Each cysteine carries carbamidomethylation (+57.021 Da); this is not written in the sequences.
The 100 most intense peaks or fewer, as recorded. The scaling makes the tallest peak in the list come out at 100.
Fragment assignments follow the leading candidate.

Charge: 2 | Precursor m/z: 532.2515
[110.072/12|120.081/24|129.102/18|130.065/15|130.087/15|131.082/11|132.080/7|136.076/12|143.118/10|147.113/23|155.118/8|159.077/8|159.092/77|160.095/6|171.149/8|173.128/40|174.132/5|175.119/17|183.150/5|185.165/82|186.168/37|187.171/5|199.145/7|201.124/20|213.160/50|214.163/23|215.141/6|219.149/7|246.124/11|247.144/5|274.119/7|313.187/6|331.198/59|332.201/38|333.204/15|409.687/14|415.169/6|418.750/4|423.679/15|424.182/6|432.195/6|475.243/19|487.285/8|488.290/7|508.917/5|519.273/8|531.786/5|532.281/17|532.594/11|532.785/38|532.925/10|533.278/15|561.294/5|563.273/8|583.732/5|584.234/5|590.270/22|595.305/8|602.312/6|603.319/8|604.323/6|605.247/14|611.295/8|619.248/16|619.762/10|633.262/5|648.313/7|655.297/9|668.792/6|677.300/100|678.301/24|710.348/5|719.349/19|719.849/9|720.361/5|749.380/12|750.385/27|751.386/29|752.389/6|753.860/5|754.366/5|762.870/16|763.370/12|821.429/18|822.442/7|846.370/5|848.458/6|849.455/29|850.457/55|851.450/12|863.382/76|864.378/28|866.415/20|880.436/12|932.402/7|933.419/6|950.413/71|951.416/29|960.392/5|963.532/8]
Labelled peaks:
- 175.119: y1
- 475.243: y3
- 590.270: y4
- 677.300: y5
- 863.382: y6
- 432.195: y6++
- 950.413: y7
- 201.124: b2
- 423.679: y6-NH3++
- 932.402: y7-H2O
- 173.128: a2
- 159.092: imm W
- 160.095: imm W 13C
- 174.132: a2 13C
- 424.182: y6-NH3++ 13C
- 678.301: y5 13C
- 864.378: y6 13C
- 951.416: y7 13C
Peptide call: LSWSDNWR (secure)
Elemental formula: C48H66N14O14; Matched intensity: 33%; Cleavages seen: 6 of 7; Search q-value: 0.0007; Taxon: Mus musculus; Measured neutral mass: 1062.488 Da

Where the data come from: Species of origin: Mus musculus. Experimental condition: material: primary myoblasts; genotype: floxed control (Tnf flox); time: 2 days differentiation; extract: cytoplasmic protein fraction. Protease for the digest: trypsin. Measured on Orbitrap Exploris 480 (HCD).